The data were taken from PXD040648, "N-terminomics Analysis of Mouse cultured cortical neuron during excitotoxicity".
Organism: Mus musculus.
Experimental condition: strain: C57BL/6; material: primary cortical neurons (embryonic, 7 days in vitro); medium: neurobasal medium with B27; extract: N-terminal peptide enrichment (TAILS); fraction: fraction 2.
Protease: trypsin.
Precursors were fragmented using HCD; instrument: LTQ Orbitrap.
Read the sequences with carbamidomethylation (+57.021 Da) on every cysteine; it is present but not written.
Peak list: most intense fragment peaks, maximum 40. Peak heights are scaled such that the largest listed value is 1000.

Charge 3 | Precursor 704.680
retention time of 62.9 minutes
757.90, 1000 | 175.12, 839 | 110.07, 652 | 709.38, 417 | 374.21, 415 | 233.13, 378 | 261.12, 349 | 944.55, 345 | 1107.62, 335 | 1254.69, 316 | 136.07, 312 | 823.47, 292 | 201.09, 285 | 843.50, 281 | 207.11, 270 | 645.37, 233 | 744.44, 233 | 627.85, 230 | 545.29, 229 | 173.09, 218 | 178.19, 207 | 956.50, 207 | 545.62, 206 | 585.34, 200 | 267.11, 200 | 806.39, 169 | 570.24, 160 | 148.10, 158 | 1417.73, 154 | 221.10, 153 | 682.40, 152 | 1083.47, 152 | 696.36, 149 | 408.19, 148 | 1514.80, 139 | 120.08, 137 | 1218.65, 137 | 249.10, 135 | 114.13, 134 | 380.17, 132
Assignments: 175.12 -> y(1)+ +R, 374.21 -> y(3)+ +QA, 645.37 -> y(5)+ +K(me2)D, 744.44 -> y(6)+ +V, 843.50 -> y(7)+ +V, 944.55 -> y(8)+ +T, 1107.62 -> y(9)+ +Y, 1254.69 -> y(10)+ +F, 627.85 -> y(10)++, 709.38 -> y(11)++ +Y, 1514.80 -> y(12)+ +P, 757.90 -> y(12)++, 201.09 -> b(2)+ +EA, 173.09 -> a(2)+, 233.13 -> internal-PY-CO, 249.10 -> internal-EH-H2O, 261.12 -> internal-PY, 267.11 -> internal-EH, 408.19 -> internal-PYF, 110.07 -> immonium H, 120.08 -> immonium F, 136.07 -> immonium Y
Top hit: EAMEHPYFYTVVK(me2)DQAR 0.85
Elemental formula: C96H142N24O28S
Calculated mass: 2111.0146 Da
Protein match: Casein kinase II subunit alpha (Csnk2a1, Q60737)
Stretches of unproven order: E1-A2, M3-H5, K13-D14, Q15-A16